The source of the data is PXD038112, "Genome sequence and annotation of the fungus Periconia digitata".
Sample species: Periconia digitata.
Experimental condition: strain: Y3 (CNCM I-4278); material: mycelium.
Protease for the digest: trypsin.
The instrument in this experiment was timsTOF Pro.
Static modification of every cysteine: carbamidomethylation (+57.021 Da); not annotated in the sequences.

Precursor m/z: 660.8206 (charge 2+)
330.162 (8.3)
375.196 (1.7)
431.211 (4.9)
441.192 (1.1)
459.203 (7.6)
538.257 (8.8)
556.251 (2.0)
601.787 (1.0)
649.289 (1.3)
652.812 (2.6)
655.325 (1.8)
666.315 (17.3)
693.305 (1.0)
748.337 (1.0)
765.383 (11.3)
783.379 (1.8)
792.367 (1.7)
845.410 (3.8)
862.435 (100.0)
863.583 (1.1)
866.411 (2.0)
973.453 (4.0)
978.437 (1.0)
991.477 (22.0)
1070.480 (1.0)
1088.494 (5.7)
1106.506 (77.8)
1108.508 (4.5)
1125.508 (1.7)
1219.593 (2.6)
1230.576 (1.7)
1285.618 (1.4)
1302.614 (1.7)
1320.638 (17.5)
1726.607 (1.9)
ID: TIDEPVQYAER (high)
Monoisotopic mass: 1319.6357 Da; Precursor error: -6.9 ppm; Explained intensity: 91%; Cleavages seen: 8 of 10; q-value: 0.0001; Precursor neutral mass: 1319.627 Da; Order not shown by the fragments: A9-R11
Fragment assignments: 862.435: y7 | 1106.506: y9 | 991.477: y8 | 1320.638: precursor | 666.315: y5 | 765.383: y6 | 538.257: y4 | 330.162: b3 | 459.203: b4 | 1088.494: y9-H2O | 431.211: a4 | 845.410: y7-NH3 | 1219.593: y10 | 556.251: b5 | 655.325: b6 | 783.379: b7 | 375.196: y3 | 649.289: y5-NH3 | 441.192: b4-H2O | 601.787: y10-NH3 2+